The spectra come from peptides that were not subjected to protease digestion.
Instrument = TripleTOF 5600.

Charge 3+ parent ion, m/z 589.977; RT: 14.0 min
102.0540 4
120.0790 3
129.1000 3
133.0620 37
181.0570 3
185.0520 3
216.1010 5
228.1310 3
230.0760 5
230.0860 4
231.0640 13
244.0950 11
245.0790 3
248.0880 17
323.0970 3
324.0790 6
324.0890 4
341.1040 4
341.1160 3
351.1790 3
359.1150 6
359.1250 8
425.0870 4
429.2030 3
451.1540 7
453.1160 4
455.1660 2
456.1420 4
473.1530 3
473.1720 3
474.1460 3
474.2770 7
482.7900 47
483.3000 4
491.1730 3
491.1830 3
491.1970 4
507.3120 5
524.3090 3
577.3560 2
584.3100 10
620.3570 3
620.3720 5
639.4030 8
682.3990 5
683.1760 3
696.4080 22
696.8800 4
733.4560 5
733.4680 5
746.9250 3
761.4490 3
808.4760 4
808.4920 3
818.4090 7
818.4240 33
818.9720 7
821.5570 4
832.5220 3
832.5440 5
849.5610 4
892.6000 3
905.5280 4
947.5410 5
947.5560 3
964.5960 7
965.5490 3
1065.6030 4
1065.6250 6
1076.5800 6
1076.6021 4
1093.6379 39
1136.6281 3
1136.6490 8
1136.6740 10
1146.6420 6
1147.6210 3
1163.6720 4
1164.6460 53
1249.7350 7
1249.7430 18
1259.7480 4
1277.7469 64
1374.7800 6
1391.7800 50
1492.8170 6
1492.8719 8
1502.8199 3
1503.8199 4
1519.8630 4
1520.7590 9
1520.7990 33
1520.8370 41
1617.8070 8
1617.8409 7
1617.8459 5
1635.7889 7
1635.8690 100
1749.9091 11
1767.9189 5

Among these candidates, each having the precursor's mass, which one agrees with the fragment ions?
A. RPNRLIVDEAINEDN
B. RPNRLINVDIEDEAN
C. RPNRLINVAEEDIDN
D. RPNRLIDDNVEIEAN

The answer is A.

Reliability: secure
Explained peaks:
ion	m/z
y1	133.0620
y2	248.0880
y4	491.1730
b4	524.3090
b7	849.5610
b8	964.5960
b8²⁺	482.7900
b9	1093.6379
b10	1164.6460
b11	1277.7469
b12	1391.7800
b12²⁺	696.4080
b13	1520.7990
b14	1635.8690
b14²⁺	818.4240
y2-H2O	230.0760
y2-NH3	231.0640
y3-H2O	359.1150
y4-H2O	473.1720
y4-NH3	474.1460
b3-NH3	351.1790
b5-NH3	620.3570
b6-NH3	733.4560
b7-NH3	832.5220
b8-NH3	947.5410
b8-NH3²⁺	474.2770
b9-NH3	1076.5800
b10-H2O	1146.6420
b10-NH3	1147.6210
b11-H2O	1259.7480
b12-NH3	1374.7800
b13-H2O	1502.8199
b13-NH3	1503.8199
b14-H2O	1617.8409
a7	821.5570
a9	1065.6250
a10	1136.6740
a11	1249.7430
a13	1492.8170
p-NH3³⁺	584.3100
p	1767.9189
NE-CO internal	216.1010
NE internal	244.0950
DE internal	245.0790
NED-H2O internal	341.1160
NED internal	359.1250
DEAI internal	429.2030
immonium E	102.0540
b8²⁺ iso1	483.3000